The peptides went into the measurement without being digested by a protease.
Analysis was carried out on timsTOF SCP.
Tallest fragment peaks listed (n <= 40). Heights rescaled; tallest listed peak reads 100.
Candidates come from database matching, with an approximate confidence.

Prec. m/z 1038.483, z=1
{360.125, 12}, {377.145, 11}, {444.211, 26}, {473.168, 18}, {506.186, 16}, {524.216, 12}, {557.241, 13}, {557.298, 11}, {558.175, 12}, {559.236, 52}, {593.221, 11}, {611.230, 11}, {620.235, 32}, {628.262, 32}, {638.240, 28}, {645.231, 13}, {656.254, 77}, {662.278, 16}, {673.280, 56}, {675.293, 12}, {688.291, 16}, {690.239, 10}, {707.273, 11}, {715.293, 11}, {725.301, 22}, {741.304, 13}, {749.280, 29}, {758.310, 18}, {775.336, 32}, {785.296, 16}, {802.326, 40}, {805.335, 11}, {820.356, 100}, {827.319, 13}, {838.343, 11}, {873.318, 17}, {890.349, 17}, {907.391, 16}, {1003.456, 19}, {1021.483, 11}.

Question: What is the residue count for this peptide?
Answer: Peptide length = 9 residues.

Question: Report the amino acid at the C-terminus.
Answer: Leucine or isoleucine, symbol L/I.

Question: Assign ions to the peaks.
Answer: 838.343 [y7] | 444.211 [b4] | 559.236 [b5] | 673.280 [b6] | 820.356 [b7] | 907.391 [b8] | 707.273 [y6-NH3] | 656.254 [b6-NH3] | 802.326 [b7-H2O] | 890.349 [b8-NH3] | 1021.483 [precursor-NH3] | 377.145 [int DNF] | 473.168 [int NEDN] | 506.186 [int EDNF]

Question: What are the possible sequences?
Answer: SLNEDNFSL
ID confidence: very strong